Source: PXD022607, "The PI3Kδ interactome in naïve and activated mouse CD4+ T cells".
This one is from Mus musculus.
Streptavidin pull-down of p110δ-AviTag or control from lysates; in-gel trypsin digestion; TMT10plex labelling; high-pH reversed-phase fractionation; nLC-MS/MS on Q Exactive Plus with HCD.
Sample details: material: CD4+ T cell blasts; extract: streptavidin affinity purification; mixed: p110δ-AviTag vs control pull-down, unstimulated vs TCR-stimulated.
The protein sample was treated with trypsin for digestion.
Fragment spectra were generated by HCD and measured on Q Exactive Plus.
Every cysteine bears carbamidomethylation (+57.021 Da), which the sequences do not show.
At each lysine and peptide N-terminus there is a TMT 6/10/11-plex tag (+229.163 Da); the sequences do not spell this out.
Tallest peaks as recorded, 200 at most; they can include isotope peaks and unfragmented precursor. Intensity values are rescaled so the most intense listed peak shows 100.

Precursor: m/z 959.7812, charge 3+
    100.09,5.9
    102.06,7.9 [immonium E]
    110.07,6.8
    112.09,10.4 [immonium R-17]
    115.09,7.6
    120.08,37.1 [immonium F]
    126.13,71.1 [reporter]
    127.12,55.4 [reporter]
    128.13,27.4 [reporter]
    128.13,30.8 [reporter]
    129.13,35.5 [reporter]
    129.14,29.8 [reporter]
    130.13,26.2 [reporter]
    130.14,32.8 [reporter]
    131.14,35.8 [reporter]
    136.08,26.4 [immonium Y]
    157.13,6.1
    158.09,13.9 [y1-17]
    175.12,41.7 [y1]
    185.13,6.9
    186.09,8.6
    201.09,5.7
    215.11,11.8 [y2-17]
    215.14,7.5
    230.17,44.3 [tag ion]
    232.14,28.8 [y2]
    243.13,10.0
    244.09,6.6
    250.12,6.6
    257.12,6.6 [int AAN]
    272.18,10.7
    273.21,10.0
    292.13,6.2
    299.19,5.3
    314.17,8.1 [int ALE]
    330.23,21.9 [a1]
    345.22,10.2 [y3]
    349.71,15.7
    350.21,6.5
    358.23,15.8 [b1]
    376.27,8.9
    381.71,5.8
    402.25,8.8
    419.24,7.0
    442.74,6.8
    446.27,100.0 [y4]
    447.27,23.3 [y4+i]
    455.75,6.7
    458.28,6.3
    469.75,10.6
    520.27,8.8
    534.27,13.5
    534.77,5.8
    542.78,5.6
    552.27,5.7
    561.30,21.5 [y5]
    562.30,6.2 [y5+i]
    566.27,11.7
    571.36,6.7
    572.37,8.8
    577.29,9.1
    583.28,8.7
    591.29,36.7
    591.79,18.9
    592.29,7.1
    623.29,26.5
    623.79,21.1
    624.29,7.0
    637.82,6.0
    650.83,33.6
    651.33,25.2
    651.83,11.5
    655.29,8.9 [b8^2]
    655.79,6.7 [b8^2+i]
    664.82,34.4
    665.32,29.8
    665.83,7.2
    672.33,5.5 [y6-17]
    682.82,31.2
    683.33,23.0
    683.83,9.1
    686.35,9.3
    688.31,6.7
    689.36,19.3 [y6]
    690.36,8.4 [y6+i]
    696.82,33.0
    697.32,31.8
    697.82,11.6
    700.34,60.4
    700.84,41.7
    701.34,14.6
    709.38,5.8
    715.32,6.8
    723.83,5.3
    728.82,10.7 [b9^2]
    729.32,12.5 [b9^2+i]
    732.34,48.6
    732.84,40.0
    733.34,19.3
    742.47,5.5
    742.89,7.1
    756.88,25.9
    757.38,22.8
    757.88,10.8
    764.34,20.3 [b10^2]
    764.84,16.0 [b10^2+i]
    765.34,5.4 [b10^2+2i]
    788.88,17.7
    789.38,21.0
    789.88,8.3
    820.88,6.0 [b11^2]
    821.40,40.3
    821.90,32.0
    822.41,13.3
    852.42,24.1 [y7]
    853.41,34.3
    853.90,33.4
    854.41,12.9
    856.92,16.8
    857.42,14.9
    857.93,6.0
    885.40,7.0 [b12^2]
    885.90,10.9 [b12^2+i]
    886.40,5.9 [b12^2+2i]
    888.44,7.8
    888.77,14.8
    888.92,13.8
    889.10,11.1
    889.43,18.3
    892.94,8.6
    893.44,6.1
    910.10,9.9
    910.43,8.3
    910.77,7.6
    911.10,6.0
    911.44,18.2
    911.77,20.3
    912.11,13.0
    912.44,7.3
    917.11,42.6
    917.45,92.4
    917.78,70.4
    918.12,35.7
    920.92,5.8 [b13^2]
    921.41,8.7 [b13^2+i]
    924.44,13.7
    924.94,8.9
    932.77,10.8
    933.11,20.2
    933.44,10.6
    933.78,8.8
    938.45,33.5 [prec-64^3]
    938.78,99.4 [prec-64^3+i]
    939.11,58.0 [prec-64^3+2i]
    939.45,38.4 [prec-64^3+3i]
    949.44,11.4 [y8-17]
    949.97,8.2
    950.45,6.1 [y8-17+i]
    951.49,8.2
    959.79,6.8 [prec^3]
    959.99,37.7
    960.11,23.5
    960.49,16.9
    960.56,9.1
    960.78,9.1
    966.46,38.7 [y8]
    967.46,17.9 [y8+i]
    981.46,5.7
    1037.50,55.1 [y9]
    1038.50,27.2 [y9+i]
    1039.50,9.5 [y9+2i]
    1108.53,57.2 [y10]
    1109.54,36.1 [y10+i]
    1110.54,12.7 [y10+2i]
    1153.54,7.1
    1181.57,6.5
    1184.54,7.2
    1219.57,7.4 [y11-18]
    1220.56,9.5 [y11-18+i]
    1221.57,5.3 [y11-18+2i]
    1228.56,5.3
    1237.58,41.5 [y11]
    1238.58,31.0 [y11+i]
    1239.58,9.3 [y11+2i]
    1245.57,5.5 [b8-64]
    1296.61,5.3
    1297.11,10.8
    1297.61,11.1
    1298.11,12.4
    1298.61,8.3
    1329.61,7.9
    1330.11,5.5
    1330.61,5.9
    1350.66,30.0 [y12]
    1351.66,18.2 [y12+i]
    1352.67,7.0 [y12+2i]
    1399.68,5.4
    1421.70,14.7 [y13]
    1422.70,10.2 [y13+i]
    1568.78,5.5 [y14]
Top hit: QM(ox)REM(ox)EENFALEAANYQDTIGR - 99%
Precursor error: -1.9 ppm
Matched intensity: 46%
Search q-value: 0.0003
Protein match: Vimentin (Vim, P20152)
Protein positions: 343-364